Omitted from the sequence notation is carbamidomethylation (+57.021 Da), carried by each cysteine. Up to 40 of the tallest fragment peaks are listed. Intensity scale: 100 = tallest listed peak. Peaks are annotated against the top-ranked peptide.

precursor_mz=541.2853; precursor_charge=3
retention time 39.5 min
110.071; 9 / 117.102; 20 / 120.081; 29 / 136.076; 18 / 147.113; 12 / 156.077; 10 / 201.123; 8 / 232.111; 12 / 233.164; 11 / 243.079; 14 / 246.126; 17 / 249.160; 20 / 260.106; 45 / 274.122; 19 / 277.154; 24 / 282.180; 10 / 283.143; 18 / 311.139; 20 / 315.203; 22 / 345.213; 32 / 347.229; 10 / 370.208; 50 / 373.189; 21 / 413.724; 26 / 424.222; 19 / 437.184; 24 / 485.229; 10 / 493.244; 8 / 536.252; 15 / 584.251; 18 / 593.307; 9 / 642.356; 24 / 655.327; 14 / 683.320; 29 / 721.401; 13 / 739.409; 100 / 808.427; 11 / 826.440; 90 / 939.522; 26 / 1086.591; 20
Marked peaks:
739.41	y(7)
826.44	y(8)
370.21	y(7)(2+)
260.11	b(2)
120.08	imm. F
683.32	b(5)
413.72	y(8)(2+)
939.52	y(9)
642.36	y(6)
277.15	internal LY
437.18	internal CLY
373.19	b(3)
249.16	internal LY-28
311.14	internal YF
1086.59	y(10)
424.22	internal LYF
274.12	internal CL
584.25	internal CLYF
136.08	imm. Y
283.14	internal YF-28
246.13	internal CL-28
536.25	b(4)
655.33	a(5)
721.40	y(7)-18
232.11	a(2)
147.11	y(1)
808.43	y(8)-18
347.23	y(3)
593.31	internal PTGHSL
110.07	imm. H
201.12	internal IS
First choice: VCLYFISPTGHSLK
Match confidence: 99%
PTMs: only the fixed ones | Mass error: +0.4 ppm | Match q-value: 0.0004 | Observed mass: 1620.834 Da | Stretches of unproven order: V1-C2, T9-H11, S12-L13

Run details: The measurements used Orbitrap Fusion ETD as the mass spectrometer and HCD for fragmentation. Sample: chemically synthesised peptides.